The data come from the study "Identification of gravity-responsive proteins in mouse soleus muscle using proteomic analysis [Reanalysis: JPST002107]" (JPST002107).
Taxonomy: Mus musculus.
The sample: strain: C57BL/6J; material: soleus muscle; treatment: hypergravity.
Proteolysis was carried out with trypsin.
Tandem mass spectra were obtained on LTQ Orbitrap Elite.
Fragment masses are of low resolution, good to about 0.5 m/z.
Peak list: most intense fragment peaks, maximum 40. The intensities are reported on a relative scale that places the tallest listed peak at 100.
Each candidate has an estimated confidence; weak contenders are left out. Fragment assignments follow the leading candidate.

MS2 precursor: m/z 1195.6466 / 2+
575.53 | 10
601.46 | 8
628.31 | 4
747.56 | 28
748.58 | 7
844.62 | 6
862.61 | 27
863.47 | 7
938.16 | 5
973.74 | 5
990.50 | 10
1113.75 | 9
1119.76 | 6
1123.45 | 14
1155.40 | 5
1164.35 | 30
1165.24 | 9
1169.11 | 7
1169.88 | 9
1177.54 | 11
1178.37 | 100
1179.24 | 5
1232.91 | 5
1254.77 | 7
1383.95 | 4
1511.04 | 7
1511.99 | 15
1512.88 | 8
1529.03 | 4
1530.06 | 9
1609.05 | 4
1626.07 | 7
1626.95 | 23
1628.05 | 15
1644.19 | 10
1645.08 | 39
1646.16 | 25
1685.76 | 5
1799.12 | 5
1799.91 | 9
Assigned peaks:
m/z 575.53: y5
m/z 747.56: y7
m/z 862.61: y8
m/z 990.50: y9
m/z 1119.76: y10
m/z 1232.91: y11
m/z 1645.08: y15
m/z 1529.03: b14
m/z 1644.19: b15
m/z 844.62: y8-18
m/z 973.74: y9-17
m/z 1530.06: y14-18
m/z 601.46: b6-17
m/z 1254.77: b12-17
m/z 1383.95: b13-17
m/z 1511.04: b14-18
m/z 1511.99: b14-17
m/z 1626.07: b15-18
m/z 1626.95: b15-17
m/z 1799.12: b17-17
m/z 1113.75: b21-18^2
m/z 748.58: y7 isotope
m/z 863.47: y8 isotope
m/z 1512.88: b14-17 isotope
m/z 1646.16: y15 isotope
Best candidate: QVASMTKPTTIIEKN(deam)GDTITIK
Match probability: 85%
Calculated mass: 2389.2774 Da | Precursor error: +0.5 ppm | Bond coverage: 7 of 21 | From protein: Fatty acid-binding protein, heart (Fabp3, P11404) | Residues the ladder does not order: Q1-K7, P8-I11, G16-D17, T18-K22